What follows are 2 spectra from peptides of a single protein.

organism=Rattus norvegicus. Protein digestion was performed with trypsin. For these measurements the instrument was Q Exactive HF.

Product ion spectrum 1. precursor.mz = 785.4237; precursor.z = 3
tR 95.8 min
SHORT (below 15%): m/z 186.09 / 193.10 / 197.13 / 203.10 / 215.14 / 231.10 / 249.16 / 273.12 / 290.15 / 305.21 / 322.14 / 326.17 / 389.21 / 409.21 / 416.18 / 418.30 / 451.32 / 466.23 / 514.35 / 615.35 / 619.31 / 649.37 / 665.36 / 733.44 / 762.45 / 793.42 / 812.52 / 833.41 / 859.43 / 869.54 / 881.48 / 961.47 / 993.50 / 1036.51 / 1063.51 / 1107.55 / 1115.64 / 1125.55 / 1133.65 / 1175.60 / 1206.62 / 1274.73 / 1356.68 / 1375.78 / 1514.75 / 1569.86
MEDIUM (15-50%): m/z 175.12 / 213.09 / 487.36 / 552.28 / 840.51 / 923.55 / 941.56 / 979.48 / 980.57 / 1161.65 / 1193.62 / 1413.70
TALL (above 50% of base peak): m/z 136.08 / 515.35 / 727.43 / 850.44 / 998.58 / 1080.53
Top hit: [+304.2071]-PIPDLTGYITEGQIYVDR
Match confidence: high, 99%
Explained peaks: imm(Y) (136.08), y1 (175.12), internal GQ (186.09), internal LT-H2O (197.13), internal TE-CO (203.10), internal PD (213.09), internal LT (215.14), internal TE (231.10), y2-NH3 (273.12), y2 (290.15), intact tag (305.21), internal TGY (322.14), internal IPD (326.17), y3 (389.21), internal TEGQ (416.18), a2 (487.36), b2 (515.35), y4 (552.28), y5 (665.36), b4 (727.43), y6 (793.42), a5 (812.52), y7-NH3 (833.41), b5 (840.51), y7 (850.44), b6-H2O (923.55), b6 (941.56), y8-H2O (961.47), y8 (979.48), b7-H2O (980.57), b7 (998.58), y9-NH3 (1063.51), y9 (1080.53), a8 (1133.65), b8 (1161.65), y10-H2O (1175.60), y10 (1193.62), b9 (1274.73), y11 (1356.68), b10 (1375.78), y12 (1413.70), y13 (1514.75)

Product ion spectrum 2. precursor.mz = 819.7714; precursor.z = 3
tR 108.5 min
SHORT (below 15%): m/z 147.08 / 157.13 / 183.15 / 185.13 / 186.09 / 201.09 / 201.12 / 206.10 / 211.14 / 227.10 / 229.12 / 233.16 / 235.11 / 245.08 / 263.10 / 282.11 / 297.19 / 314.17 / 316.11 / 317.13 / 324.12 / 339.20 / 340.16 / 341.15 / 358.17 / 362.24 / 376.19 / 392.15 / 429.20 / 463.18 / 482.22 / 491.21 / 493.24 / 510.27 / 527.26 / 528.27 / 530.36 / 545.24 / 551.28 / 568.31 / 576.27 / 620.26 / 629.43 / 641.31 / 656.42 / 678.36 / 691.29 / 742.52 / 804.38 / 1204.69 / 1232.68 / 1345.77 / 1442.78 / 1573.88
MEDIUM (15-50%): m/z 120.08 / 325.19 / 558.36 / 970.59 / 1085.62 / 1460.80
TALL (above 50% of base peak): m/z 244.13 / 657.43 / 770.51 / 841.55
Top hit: [+304.2071]-GPVVLAEDFLDIMGQPINPQ
Match confidence: high, 99%
Explained peaks: imm(F) (120.08), y1 (147.08), internal LA-CO (157.13), internal PI-CO (183.15), internal LA (185.13), internal GQ (186.09), internal AE (201.09), internal LD-CO (201.12), internal PI (211.14), y2-NH3 (227.10), internal LD (229.12), internal DF-CO (235.11), y2 (244.13), internal ED (245.08), internal DF (263.10), internal LAE (314.17), internal AED (316.11), internal MGQ (317.13), internal PIN (325.19), internal QPI (339.20), y3-H2O (340.16), y3-NH3 (341.15), y3 (358.17), b1 (362.24), internal DFL (376.19), internal EDF (392.15), internal LAED (429.20), internal AEDF (463.18), internal DFLD (491.21), a3 (530.36), y5-NH3 (551.28), b3 (558.36), y5 (568.31), a4 (629.43), b4 (657.43), a5 (742.52), b5 (770.51), b6 (841.55), b7 (970.59), b8 (1085.62), a9 (1204.69), b9 (1232.68), b10 (1345.77), b11-H2O (1442.78), b11 (1460.80), b12 (1573.88)

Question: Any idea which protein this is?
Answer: V-type proton ATPase subunit B, brain isoform (Atp6v1b2, P62815).

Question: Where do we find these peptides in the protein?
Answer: GPVVLAEDFLDIMGQPINPQ (142-161), PIPDLTGYITEGQIYVDR (364-381).

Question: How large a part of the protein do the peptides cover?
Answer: The peptides include 38 of the 511 residues of the protein (7%).